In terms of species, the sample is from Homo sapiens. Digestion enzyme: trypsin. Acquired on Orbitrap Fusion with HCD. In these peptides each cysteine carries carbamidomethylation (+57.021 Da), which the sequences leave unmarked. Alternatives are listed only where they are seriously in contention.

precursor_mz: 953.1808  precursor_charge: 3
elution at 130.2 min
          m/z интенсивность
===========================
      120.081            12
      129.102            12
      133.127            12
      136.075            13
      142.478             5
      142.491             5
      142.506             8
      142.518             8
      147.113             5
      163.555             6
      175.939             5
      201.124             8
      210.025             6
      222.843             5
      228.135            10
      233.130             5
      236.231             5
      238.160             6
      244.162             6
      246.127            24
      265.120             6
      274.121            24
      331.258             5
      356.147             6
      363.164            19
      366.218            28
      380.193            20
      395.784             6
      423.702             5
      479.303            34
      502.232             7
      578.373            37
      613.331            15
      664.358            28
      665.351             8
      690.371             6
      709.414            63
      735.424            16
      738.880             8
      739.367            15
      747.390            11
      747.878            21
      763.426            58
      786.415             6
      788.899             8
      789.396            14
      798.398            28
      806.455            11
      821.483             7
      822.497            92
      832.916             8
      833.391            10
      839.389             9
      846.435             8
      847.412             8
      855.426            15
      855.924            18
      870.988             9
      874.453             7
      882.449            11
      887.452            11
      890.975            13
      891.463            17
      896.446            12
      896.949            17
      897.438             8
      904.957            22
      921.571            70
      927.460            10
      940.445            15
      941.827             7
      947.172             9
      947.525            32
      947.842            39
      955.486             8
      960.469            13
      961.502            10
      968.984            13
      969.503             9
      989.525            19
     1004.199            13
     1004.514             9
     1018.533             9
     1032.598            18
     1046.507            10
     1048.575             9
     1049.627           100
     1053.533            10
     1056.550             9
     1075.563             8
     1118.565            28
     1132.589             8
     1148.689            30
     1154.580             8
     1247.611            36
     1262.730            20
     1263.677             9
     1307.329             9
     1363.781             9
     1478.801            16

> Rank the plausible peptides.
CLLDR(+6.02)VPEEEK(+4.03)DTNVQVLMVLGAGR(+6.02)
Probability: 99%
Also possible: nothing close

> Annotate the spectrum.
int(VQ) 228.135, y2 238.160, a2 246.127, b2 274.121, int(PEE) 356.147, y4 366.218, y5 479.303, b4 502.232, y6 578.373, b5 664.358, b11++ 690.371, y7 709.414, a6 735.424, b12-H2O++ 738.880, b12-NH3++ 739.367, b12++ 747.878, b6 763.426, b13-H2O++ 789.396, b13++ 798.398, y8 822.497, b14-H2O++ 846.435, b14++ 855.426, b14++ isotope 855.924, b15-NH3++ 896.446, b15-NH3++ isotope 896.949, b15++ 904.957, y9 921.571, parent-H2O+++ 947.172, b16-NH3++ 960.469, b16++ 968.984, b8 989.525, b17++ 1018.533, y10-NH3 1032.598, y10 1049.627, b9 1118.565, y11 1148.689, b10 1247.611, y12 1262.730, y13 1363.781, y14 1478.801

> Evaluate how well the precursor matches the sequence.
Taking 953.1799 as the calculated m/z, the error equals +1.0 ppm.

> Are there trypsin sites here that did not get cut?
It has none.

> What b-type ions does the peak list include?
b2, b4, b5, b6, b8, b9, b10, b11, b12, b13, b14, b15, b16 and b17.

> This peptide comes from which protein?
Protein arginine N-methyltransferase 5 (PRMT5, O14744), residues 344 to 368.